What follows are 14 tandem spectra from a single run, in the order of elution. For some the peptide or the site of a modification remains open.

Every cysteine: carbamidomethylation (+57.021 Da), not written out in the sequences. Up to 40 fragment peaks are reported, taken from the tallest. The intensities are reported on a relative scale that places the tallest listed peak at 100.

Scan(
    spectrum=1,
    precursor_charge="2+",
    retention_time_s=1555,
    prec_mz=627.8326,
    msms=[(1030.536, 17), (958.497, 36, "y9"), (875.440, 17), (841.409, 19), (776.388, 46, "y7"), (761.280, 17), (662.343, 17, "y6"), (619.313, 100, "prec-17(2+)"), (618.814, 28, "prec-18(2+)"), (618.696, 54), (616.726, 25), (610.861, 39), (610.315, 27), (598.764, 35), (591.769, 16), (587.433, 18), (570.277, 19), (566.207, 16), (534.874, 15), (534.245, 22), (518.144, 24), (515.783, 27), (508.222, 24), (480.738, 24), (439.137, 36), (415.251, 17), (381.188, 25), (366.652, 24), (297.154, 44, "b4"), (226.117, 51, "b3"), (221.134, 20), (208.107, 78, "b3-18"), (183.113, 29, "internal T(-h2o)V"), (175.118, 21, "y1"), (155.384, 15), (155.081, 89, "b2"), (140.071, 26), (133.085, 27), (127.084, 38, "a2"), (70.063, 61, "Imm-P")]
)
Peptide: GPAAT(-h2o)VNTGETVR
Reliability: good

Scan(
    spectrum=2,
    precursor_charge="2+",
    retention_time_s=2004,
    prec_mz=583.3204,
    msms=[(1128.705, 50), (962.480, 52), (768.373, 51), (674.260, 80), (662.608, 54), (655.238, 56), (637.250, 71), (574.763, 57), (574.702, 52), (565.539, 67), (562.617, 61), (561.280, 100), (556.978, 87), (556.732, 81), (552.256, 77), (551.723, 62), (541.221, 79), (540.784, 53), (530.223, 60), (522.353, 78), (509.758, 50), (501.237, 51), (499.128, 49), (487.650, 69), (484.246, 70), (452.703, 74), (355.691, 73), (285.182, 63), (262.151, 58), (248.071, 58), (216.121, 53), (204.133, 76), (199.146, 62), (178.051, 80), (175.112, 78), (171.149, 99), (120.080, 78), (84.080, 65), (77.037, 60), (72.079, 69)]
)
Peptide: unknown

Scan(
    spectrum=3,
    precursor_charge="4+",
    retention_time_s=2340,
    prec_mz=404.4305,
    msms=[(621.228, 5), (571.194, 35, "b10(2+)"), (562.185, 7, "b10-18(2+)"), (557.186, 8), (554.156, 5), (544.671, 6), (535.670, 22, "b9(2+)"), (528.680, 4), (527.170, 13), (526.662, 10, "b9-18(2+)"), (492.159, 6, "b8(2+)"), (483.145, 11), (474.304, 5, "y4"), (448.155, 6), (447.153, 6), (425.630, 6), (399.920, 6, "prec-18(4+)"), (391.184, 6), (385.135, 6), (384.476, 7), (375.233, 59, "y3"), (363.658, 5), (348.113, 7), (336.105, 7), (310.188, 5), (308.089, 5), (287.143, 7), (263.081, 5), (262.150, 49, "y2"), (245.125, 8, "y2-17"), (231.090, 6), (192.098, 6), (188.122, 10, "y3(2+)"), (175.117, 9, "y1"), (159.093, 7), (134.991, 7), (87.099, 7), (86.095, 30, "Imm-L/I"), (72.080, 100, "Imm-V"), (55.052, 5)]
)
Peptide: EHGYEVDDSAVISR with a potassium ion in place of a proton (+37.956 Da); the site is not settled
Reliability: tentative

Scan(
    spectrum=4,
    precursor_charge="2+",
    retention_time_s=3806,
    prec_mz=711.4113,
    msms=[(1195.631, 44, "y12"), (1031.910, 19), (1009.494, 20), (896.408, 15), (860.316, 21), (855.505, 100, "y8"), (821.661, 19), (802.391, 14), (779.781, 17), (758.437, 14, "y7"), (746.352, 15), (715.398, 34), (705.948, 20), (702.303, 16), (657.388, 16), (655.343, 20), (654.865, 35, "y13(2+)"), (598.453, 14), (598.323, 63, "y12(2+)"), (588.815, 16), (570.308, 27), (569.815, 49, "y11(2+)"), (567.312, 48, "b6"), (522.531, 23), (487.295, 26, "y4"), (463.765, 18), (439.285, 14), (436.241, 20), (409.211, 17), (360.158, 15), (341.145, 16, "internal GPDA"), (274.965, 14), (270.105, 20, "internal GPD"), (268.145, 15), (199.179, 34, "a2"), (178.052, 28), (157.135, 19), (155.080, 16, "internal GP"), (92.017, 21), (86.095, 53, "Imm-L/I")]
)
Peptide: ILGPDAPTVANVVR
Reliability: good

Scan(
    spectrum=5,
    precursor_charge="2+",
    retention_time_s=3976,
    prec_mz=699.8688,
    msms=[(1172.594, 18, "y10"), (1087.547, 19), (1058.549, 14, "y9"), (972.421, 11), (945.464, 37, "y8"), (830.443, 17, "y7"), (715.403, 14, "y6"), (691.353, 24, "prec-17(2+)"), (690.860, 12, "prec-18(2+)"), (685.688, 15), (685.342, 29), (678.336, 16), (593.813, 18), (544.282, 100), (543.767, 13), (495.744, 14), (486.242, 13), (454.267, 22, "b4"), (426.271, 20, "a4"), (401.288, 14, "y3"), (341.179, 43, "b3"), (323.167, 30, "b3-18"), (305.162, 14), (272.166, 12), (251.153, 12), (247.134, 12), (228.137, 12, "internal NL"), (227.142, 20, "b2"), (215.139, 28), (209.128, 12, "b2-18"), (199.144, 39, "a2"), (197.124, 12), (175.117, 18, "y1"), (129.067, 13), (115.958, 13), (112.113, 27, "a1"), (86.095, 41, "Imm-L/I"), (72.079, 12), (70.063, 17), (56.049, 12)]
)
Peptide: (+26)-LSNLDDANEIIR
Reliability: good

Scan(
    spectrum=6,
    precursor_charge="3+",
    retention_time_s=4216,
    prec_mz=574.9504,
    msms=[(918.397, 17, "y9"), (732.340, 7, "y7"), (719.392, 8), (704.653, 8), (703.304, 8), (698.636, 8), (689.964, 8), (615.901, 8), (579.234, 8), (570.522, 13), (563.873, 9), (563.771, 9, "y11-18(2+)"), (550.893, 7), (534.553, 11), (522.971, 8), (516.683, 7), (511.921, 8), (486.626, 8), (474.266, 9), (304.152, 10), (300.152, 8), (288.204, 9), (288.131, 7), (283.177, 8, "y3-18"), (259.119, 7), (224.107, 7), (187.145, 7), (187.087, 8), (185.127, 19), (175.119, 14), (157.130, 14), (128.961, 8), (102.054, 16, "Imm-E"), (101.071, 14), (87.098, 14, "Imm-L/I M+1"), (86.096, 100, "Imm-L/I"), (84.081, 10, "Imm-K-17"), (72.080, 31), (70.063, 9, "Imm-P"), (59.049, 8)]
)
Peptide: NGTYAALLADNGMEGPK as its M+1 isotope
Reliability: tentative
Runners-up: N(deam)GTYAALLADNGMEGPK (speculative); TLGFATEGDIDEVAER (speculative)

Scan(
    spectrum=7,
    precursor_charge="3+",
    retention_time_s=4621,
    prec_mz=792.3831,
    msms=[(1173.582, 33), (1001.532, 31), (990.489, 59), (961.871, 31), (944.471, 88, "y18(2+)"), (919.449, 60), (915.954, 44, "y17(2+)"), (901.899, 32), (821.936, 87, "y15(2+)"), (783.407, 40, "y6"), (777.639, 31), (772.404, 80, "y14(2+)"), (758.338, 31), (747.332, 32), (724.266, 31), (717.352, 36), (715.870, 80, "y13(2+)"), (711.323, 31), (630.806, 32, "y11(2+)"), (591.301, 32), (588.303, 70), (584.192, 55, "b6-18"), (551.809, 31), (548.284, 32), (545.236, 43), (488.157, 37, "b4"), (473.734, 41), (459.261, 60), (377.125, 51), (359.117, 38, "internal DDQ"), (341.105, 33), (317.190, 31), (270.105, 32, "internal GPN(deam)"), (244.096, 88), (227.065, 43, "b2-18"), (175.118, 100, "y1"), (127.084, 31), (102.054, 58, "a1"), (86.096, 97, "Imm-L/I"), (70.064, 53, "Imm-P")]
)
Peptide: EDDQGGMVIGLHAGPN(deam)GQIFYR
Reliability: good

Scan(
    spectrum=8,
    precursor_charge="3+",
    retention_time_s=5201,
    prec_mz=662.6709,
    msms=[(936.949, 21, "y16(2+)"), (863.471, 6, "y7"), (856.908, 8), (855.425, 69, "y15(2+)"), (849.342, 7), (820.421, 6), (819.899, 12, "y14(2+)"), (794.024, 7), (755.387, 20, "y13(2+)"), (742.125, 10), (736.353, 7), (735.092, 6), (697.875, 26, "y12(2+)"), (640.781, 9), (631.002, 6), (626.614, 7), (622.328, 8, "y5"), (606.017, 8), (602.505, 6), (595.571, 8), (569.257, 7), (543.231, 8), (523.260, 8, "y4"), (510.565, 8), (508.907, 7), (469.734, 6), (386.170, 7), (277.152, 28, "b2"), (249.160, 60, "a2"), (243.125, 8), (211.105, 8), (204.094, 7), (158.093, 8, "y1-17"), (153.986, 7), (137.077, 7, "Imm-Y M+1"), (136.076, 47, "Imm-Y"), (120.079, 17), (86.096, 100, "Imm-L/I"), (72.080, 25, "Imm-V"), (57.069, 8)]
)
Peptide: IYAEDPLLADQLVANYR with a sodium ion in place of a proton (+21.982 Da) (unlocalised)
Reliability: good

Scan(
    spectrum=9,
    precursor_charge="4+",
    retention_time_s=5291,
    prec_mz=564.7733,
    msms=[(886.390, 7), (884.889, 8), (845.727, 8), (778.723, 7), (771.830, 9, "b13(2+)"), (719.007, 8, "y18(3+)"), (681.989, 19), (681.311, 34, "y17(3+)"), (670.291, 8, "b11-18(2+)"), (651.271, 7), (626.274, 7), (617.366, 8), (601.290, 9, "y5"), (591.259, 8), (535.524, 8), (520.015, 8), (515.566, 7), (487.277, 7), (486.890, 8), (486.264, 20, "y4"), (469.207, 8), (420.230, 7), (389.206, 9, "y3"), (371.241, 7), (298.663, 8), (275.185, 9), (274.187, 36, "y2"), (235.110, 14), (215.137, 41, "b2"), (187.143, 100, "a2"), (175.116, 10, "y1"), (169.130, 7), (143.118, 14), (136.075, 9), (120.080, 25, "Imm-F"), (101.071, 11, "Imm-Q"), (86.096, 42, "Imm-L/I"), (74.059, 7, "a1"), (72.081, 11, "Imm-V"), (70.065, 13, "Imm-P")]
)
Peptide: TLFSEIDDLREQGLDPDVR plus a potassium ion in place of a proton (+37.956 Da), site not determined
Reliability: tentative

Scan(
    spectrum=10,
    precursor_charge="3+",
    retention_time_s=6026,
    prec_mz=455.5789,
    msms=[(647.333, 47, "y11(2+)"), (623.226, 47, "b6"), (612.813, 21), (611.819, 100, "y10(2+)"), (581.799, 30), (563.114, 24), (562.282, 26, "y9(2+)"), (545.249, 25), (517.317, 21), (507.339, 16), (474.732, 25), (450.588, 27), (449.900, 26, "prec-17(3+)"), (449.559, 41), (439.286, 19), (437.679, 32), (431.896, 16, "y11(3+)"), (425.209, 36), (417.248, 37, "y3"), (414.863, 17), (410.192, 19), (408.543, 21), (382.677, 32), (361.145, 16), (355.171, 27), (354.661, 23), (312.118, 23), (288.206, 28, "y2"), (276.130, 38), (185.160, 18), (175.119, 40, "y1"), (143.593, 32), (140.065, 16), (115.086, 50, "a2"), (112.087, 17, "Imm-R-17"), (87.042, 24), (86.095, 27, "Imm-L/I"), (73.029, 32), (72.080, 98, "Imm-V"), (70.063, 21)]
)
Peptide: AAVLDDILVELR plus a calcium ion in place of two protons (+37.947 Da), site not determined
Reliability: good

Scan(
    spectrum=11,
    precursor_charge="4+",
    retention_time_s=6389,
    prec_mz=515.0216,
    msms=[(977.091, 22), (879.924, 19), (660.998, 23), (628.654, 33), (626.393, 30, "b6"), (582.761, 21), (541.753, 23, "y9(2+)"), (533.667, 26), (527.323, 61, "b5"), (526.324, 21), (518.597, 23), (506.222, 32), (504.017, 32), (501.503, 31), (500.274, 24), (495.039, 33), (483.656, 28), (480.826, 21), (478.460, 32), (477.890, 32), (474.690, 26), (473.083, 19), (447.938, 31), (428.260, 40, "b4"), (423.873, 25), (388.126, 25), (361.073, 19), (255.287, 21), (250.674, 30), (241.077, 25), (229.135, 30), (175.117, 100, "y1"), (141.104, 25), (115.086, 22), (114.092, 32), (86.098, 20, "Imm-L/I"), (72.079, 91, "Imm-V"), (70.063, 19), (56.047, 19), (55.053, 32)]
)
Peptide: RALSVVYWLLANETLDR and a calcium ion in place of two protons (+37.947 Da), position not fixed by the fragments
Reliability: tentative

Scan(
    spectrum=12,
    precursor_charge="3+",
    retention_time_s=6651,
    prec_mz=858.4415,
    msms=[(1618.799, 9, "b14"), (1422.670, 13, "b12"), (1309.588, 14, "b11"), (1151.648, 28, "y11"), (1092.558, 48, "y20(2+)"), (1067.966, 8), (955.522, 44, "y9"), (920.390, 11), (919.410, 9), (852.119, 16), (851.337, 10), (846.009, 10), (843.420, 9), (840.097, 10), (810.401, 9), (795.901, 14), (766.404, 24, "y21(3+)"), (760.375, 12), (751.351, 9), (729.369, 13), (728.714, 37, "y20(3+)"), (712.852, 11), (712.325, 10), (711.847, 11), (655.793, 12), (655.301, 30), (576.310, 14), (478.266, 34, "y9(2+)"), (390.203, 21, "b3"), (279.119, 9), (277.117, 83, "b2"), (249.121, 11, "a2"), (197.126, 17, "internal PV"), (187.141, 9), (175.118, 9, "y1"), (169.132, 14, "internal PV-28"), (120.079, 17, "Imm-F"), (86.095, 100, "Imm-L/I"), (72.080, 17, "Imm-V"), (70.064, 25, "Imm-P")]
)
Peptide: FEIPQEDTVLDIPVPGELAVVDR with a sodium ion in place of a proton (+21.982 Da); the site is not settled
Reliability: tentative

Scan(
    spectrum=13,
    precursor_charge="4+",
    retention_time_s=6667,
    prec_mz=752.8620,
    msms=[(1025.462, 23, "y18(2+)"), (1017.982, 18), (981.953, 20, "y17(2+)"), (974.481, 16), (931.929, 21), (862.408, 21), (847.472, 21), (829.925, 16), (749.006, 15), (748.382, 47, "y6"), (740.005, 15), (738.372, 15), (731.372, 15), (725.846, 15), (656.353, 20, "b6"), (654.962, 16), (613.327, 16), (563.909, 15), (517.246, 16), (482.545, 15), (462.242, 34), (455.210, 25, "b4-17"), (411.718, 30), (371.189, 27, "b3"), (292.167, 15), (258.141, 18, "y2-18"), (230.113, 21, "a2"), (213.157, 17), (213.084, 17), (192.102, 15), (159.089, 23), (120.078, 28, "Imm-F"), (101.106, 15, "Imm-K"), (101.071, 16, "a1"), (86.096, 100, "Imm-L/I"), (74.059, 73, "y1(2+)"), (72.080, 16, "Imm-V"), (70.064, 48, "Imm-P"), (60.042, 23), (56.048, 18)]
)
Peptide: QELTLATTTSTYDTGLLDALNPVFEEK with a calcium ion in place of two protons (+37.947 Da); the site is not settled
Reliability: tentative

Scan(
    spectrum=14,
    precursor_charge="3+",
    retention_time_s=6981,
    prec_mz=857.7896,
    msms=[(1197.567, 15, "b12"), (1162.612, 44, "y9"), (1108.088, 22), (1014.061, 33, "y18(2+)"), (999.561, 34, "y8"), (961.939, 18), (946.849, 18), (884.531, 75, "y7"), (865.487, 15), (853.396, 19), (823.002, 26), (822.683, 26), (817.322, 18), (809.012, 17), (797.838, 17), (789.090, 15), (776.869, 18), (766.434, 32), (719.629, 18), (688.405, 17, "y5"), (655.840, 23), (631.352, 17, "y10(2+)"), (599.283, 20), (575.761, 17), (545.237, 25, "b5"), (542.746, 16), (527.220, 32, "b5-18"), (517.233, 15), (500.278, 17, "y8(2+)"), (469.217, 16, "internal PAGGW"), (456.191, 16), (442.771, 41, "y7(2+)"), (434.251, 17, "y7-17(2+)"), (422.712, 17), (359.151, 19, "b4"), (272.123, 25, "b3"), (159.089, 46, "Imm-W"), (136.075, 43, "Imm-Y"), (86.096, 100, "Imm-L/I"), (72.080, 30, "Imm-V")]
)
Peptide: EAASWPAGGWALLVYDPVTK(carb)QLR
Reliability: tentative

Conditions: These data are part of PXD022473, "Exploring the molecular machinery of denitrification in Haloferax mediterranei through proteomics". The sample was taken from Haloferax mediterranei ATCC 33500. Recorded for this sample: strain: R-4 (ATCC 33500); material: membrane fraction (detergent micelles); genotype: wild type; treatment: anaerobic with 50 mM nitrate (denitrifying); time: 6 days anaerobic incubation; medium: 20% salt water with 0.5% yeast extract; extract: Triton X-100 solubilised membrane proteins; method: reversed-phase peptide LC, positive ESI QTOF, Auto MS/MS. Peptides were produced with trypsin as the protease. The data were collected using CID fragmentation.